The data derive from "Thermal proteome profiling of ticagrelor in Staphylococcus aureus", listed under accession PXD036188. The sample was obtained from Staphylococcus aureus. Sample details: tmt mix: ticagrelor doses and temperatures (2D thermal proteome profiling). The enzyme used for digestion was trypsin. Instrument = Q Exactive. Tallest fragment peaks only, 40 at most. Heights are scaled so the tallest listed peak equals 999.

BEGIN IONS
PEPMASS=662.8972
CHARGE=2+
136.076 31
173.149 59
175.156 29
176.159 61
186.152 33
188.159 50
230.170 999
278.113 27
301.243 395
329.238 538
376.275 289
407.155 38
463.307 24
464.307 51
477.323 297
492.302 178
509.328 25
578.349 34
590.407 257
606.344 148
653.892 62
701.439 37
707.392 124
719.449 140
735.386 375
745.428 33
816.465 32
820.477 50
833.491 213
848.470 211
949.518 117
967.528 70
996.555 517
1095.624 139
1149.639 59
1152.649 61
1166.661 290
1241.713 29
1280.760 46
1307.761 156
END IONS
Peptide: (tmt)-VYNELTK(tmt) 99%
Mods: a TMT 6/10/11-plex tag on the N-terminus and a TMT 6/10/11-plex tag on K7
Formula: C55[13C]8H103N11[15N]2O17
Calculated monoisotopic mass: 1323.7804 Da
Precursor mass error: -0.4 ppm
Protein: UPF0457 protein SAV2173 (SAV2173, Q931G8)
Position in protein: 80-86
Species: Staphylococcus aureus
Stretches of unproven order: none
Annotation: 230.170 (cleaved tag), 329.238 (b1), 996.555 (y6), 301.243 (a1), 735.386 (b4), 477.323 (y2), 376.275 (y1), 590.407 (y3), 833.491 (y5), 848.470 (b5), 492.302 (b2), 606.344 (b3), 719.449 (y4), 707.392 (a4), 949.518 (b6), 653.892 (p-18^2), 464.307 (a2), 820.477 (a5), 407.155 (int(YNE)), 701.439 (y4-18), 578.349 (a3), 816.465 (y5-17), 136.076 (imm(Y)), 278.113 (int(YN))